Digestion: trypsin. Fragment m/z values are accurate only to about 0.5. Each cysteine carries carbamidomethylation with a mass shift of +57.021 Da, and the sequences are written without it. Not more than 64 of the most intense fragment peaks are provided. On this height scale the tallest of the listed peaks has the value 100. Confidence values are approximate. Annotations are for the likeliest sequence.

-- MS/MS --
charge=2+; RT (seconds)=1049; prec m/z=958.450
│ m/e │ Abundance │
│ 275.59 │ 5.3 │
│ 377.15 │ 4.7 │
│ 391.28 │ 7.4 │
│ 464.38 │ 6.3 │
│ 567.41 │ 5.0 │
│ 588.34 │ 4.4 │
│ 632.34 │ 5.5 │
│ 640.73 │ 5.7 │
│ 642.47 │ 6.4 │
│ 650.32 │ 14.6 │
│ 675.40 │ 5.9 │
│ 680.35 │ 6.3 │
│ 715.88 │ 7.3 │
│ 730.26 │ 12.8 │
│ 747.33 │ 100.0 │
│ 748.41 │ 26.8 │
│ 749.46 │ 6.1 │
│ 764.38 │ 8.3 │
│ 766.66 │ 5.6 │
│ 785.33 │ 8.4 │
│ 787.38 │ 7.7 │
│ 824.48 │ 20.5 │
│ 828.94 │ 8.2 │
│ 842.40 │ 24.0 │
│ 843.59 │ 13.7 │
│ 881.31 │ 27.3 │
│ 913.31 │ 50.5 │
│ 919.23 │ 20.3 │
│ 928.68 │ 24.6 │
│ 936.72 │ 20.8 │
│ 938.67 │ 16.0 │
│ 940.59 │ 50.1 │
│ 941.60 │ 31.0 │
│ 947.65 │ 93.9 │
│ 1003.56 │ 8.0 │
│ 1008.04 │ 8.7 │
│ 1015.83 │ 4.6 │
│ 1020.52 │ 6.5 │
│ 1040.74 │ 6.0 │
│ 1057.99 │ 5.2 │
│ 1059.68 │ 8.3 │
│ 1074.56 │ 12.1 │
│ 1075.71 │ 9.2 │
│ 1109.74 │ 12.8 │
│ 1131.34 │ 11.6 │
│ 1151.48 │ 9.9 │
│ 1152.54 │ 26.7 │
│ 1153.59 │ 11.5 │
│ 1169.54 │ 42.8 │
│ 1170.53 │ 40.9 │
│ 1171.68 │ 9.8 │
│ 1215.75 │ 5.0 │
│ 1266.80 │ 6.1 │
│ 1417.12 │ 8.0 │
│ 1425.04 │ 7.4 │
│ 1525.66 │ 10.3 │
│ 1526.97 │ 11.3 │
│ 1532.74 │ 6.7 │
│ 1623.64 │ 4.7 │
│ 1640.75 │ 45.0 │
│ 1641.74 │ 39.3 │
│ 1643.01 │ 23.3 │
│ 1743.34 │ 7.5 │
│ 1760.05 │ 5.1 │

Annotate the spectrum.
* 391.28 = y3+
* 842.40 = y8+
* 913.31 = y9+
* 1169.54 = y11+
* 632.34 = b5+
* 747.33 = b6+
* 1003.56 = b8+
* 1074.56 = b9+
* 1525.66 = b14+
* 1640.75 = b15+
* 824.48 = y8-H2O+
* 1152.54 = y11-NH3+
* 730.26 = b6-NH3+
* 1623.64 = b15-NH3+
* 748.41 = b6+ M+1
* 843.59 = y8+ M+1
* 1075.71 = b9+ M+1
* 1641.74 = b15+ M+1

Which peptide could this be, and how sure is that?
{"RVECSDQKAPPAGEDTR": 0.99}

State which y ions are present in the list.
y3, y8, y9 and y11.

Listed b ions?
b5, b6, b8, b9, b14 and b15.